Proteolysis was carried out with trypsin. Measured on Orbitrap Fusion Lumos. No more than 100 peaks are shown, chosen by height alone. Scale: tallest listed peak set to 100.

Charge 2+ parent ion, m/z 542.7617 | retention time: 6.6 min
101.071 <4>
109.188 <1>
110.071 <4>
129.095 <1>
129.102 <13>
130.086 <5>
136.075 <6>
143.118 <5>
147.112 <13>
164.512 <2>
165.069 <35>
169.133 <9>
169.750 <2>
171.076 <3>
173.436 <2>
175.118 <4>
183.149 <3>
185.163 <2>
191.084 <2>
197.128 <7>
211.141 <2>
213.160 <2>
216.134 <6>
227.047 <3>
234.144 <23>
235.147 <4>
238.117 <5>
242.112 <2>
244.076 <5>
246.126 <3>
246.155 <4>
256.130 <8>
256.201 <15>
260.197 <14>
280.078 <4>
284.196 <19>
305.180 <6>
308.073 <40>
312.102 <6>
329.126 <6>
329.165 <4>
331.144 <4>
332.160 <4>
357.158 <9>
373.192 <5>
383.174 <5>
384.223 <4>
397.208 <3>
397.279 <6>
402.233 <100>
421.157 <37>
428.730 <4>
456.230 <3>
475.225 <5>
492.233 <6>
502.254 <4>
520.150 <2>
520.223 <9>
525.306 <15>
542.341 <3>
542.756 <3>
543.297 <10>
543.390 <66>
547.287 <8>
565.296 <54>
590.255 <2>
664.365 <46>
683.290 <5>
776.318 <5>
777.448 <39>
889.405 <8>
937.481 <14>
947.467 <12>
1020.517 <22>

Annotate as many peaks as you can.
y(1)+ at 147.112, y(2)+ at 234.144, y(3)+ at 305.180, y(4)+ at 402.233, y(5)+ at 565.296, y(6)+ at 664.365, y(7)+ at 777.448, y(8)+ at 937.481, b(2)+ at 308.073, b(3)+ at 421.157, b(4)+ at 520.223, b(5)+ at 683.290, y(1)-H2O+ at 129.102, y(1)-NH3+ at 130.086, y(2)-H2O+ at 216.134, y(4)-H2O+ at 384.223, y(5)-H2O+ at 547.287, b(2)-CH4SO+ at 244.076, b(3)-CH4SO+ at 357.158, a(2)+ at 280.078, a(4)+ at 492.233, precursor++ at 542.756, internal-LV-CO at 185.163, internal-LV at 213.160, internal-PAS-H2O at 238.117, internal-PAS at 256.130, internal-YPA at 332.160, internal-C[+57.0215]LV at 373.192, immonium Y at 136.075, y(2)+ 13C at 235.147

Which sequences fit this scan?
  M[+15.9949]C[+57.0215]LVYPASK	confident

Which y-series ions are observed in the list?
y1, y2, y3, y4, y5, y6, y7 and y8.

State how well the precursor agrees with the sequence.
The error is -0.4 ppm relative to the theoretical m/z of 542.7619.